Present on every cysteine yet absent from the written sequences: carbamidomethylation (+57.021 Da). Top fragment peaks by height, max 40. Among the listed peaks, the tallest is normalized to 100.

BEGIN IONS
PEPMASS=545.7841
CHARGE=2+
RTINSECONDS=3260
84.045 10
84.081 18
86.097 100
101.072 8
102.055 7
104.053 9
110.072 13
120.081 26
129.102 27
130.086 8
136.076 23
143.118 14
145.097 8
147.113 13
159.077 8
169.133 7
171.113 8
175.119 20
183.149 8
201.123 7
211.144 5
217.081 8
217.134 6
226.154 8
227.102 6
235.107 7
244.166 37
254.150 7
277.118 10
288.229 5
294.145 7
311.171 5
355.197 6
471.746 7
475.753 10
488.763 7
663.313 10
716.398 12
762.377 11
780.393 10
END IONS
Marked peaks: 147.113 y1 | 244.166 y2 | 780.393 y6 | 488.763 y8++ | 311.171 b3 | 129.102 y1-H2O | 130.086 y1-NH3 | 226.154 y2-H2O | 355.197 y3-H2O | 716.398 y6-CH4SO | 294.145 b3-NH3 | 227.102 EP internal | 84.045 Imm-E-H2O | 84.081 Imm-K-NH3 | 86.097 Imm-L/I | 102.055 Imm-E | 104.053 Imm-M | 120.081 Imm-F
Sequence: NPVM(+15.99)FLEPK - 0.99
PTMs: oxidation on M4; Monoisotopic mass: 1089.5529 Da; Backbone bonds with an ion: 4 of 8; Protein: 2-oxoisovalerate dehydrogenase complex, E1 component, beta subunit (MXAN_4565, Q1D3P0); Taxon: Myxococcus xanthus

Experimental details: The sample was taken from Myxococcus xanthus DK 1622. Sample details: strain: DK1622 derivative. Enzymatic digestion was performed using trypsin. Instrument | Q Exactive.